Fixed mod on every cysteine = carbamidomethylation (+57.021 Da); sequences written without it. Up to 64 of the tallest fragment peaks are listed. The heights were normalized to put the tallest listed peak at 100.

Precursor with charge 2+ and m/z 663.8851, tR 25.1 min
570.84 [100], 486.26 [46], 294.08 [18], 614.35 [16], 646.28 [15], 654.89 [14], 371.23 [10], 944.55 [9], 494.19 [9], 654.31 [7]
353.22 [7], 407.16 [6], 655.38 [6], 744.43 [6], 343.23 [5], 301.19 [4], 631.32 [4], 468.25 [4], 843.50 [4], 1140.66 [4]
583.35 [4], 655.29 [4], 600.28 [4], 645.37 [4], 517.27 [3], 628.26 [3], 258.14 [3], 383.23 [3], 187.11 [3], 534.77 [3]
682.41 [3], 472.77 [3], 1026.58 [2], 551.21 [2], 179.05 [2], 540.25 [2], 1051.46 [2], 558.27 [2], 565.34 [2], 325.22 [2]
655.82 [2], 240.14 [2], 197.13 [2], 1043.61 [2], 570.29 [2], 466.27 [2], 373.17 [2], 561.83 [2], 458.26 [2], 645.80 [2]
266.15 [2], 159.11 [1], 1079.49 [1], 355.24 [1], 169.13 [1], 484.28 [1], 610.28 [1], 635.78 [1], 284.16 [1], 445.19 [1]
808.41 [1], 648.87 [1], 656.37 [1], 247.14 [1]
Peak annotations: y3 at 301.19, y5 at 517.27, y7 at 744.43, y8 at 843.50, y9 at 944.55, y9²⁺ at 472.77, y10 at 1043.61, y11 at 1140.66, y11²⁺ at 570.84, y12²⁺ at 614.35, b2 at 187.11, b3 at 284.16, b4 at 383.23, b5 at 484.28, b6 at 583.35, b7 at 682.41, b10 at 1026.58, y11-H2O²⁺ at 561.83, b3-H2O at 266.15, b5-H2O at 466.27, b6-H2O at 565.34, a2 at 159.11, a4 at 355.24, precursor-NH3²⁺ at 655.38, int(PV-CO) at 169.13, int(PV) at 197.13
Best match: VSPVTVVKSEGPK
How sure: confident, 99%
Next best: none close
Chemical formula: C59H103N15O19 | Calculated mass: 1325.7555 Da | Intensity explained: 48%

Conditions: Experimental condition: run type: standard. Method used for fragmentation: HCD. The peptides are synthetic standards.